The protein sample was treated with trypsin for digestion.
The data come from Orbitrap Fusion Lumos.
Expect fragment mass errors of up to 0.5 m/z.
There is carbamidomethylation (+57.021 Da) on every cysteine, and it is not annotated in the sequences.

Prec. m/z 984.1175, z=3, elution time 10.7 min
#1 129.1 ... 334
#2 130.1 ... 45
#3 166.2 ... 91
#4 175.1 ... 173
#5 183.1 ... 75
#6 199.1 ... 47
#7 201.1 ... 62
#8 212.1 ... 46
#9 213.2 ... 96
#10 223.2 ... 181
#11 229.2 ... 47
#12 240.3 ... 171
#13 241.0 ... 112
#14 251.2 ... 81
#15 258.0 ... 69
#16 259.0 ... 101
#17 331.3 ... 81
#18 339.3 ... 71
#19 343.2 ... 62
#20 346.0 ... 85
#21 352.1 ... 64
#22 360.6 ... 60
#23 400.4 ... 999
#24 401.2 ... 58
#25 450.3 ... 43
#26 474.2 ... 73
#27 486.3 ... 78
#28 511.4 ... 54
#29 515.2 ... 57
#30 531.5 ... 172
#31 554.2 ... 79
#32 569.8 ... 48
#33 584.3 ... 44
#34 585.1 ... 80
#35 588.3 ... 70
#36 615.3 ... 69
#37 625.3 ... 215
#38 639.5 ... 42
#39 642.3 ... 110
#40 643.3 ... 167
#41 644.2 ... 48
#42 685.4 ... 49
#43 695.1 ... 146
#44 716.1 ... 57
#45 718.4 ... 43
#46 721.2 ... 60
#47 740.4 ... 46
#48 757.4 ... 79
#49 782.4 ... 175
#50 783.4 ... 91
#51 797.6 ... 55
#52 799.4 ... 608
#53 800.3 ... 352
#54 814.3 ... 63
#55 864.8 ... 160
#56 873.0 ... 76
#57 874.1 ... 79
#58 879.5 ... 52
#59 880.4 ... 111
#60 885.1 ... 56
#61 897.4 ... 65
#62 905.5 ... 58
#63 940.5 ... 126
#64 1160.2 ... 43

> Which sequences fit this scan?
* KEVEETDEMDQVELVDFDPNQERR, probability 0.99

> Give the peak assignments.
175.1 -> y1, 331.3 -> y2, 166.2 -> y2(2+), 588.3 -> y4, 799.4 -> y6, 400.4 -> y6(2+), 531.5 -> y8(2+), 695.1 -> y11(2+), 873.0 -> y14(2+), 258.0 -> b2, 486.3 -> b4, 615.3 -> b5, 716.1 -> b6, 685.4 -> y5-NH3, 897.4 -> y7-NH3, 241.0 -> b2-NH3, 339.3 -> b3-H2O, 814.3 -> b7-NH3, 800.3 -> y6 M+1